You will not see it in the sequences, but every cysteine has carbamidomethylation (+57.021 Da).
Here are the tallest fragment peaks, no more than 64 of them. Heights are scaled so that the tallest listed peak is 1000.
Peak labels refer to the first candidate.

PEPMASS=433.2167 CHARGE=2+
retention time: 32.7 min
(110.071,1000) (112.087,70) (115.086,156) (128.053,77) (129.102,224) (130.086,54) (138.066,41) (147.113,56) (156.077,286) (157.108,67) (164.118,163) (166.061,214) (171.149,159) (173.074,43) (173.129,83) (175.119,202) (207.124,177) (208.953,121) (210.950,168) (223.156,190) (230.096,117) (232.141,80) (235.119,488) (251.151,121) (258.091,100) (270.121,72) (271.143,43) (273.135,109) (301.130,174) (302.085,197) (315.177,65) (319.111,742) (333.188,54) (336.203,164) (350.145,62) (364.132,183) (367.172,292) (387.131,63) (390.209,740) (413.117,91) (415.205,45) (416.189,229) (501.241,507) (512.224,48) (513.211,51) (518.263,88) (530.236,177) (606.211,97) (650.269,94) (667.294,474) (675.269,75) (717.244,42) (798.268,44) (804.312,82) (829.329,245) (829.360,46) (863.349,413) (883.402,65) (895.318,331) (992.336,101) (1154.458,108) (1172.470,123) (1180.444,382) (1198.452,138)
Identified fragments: imm H = 110.071, y1-H2O = 138.066, y1 = 156.077, a2 = 171.149, y2 = 270.121, b3 = 336.203, y3-NH3 = 350.145, y3 = 367.172, y4-H2O = 512.224, y4-NH3 = 513.211, y4 = 530.236, y5-NH3 = 650.269, y5 = 667.294
Top candidate: VVHYPNH
Reliability: 0.90
Modifications: none | Chemical formula: C40H56N12O10 | Monoisotopic mass: 864.4242 Da | Mass error: -6.2 ppm | Explained intensity: 25% | Observed mass: 864.419 Da | Order taken from the database: none

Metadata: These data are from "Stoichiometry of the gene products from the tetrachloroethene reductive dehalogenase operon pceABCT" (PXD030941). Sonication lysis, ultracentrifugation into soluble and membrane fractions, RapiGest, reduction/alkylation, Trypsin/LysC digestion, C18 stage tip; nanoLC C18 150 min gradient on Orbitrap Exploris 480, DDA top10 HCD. Proteins were digested with trypsin. Instrument used: Orbitrap Exploris 480.